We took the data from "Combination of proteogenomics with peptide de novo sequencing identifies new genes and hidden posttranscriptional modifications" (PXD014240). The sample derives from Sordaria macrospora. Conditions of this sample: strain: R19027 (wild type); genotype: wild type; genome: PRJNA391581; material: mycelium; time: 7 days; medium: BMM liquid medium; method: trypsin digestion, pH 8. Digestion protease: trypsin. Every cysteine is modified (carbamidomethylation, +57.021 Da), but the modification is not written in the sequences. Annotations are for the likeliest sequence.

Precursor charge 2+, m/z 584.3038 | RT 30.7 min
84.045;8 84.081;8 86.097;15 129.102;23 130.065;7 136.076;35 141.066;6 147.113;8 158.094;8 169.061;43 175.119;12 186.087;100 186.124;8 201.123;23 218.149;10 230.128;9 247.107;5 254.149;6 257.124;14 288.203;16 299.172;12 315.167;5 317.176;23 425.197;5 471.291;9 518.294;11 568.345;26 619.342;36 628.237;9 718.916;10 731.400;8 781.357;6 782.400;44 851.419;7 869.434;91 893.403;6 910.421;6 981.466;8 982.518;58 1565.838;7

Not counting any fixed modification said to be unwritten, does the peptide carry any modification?
The answer is no.

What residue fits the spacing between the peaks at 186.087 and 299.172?
A gap of 113.085 fits leucine or isoleucine (L/I), residue mass 113.084.

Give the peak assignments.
[(84.045, "E-H2O immonium"), (86.097, "L/I immonium"), (136.076, "Y immonium"), (158.094, "a2"), (169.061, "b2-NH3"), (175.119, "y1"), (186.087, "b2"), (201.123, "int. LS"), (288.203, "y2"), (299.172, "b3"), (518.294, "y4"), (619.342, "y5"), (782.400, "y6"), (851.419, "y7-H2O"), (869.434, "y7"), (982.518, "y8")]

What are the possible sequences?
1. GQLSYTTEIR | 0.99

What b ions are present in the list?
b2 and b3.

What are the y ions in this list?
y1, y2, y4, y5, y6, y7 and y8.

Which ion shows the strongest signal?
The ion at m/z 186.087 is b2, corresponding to the first 2 residues (GQ), charge 1+.